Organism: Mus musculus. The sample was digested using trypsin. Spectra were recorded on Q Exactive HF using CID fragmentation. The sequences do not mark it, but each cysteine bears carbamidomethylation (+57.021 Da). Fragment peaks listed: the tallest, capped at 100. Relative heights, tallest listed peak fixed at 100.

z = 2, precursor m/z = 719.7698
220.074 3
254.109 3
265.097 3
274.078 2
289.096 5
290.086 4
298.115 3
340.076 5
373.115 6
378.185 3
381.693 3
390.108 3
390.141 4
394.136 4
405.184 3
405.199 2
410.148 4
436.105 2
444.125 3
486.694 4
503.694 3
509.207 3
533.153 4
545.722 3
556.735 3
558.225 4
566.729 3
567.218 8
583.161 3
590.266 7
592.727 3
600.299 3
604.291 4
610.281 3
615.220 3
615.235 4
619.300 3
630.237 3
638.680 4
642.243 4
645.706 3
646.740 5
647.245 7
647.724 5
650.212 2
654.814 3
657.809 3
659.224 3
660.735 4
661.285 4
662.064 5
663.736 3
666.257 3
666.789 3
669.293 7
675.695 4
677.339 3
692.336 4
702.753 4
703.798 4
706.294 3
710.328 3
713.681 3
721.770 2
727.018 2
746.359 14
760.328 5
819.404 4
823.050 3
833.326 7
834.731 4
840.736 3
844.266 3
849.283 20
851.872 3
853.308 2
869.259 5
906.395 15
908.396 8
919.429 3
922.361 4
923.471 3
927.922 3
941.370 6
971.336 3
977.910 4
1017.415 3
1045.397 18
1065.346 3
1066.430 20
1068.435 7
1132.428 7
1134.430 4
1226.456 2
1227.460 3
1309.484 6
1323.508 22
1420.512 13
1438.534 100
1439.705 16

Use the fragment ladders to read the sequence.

At charge 2+, a precursor m/z of 719.7698 gives a neutral mass of 1437.525 Da.

y series | from C-terminus | start H2O + H+ (19.018):
y? 394.136: +375.118 = unidentified residues
y? 590.266: +196.130 = a gap consistent with P + V
y? 746.359: +156.093 = R
y? 906.395: +160.036 = C(+57.02)
y? 1066.430: +160.035 = C(+57.02)
y? 1226.456: +160.026 = C(+57.02)
y? 1323.508: +97.052 = P
From the last y ion to the intact peptide (MH+): 115.02 = D

b series, reading in from the N-terminus, initial value a proton (1.007):
b? 373.115: +372.108 = unidentified residues
b? 533.153: +160.038 = C(+57.02)
b? 849.283: +316.130 = a gap consistent with C(+57.02) + R
b? 1045.397: +196.114 = a gap consistent with P + V
b? 1132.428: +87.031 = S
From the end of the b ladder to the whole peptide (MH+, less water): 288.09 = a gap consistent with C(+57.02) + Q

What the steps support is DPCCCR<gap 196.114>S<gap 288.09>; they leave the rest open.

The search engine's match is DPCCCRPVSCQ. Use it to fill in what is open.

The gap of 196.114 is PV, calculated 196.121.
The gap of 288.09 is C(+57.02)Q, calculated 288.089.
The whole peptide comes to 1437.526 Da, against 1437.525 measured.

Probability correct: 99%
Assignments:
394.136,y3
590.266,y5
746.359,y6
906.395,y7
1066.430,y8
1226.456,y9
1323.508,y10
373.115,b3
533.153,b4
849.283,b6
1045.397,b8
1132.428,b9
566.729,b9(2+)
646.740,b10(2+)
289.096,y2-H2O
1017.415,a8
1438.534,prec
647.245,b10(2+)+i
1227.460,y9+i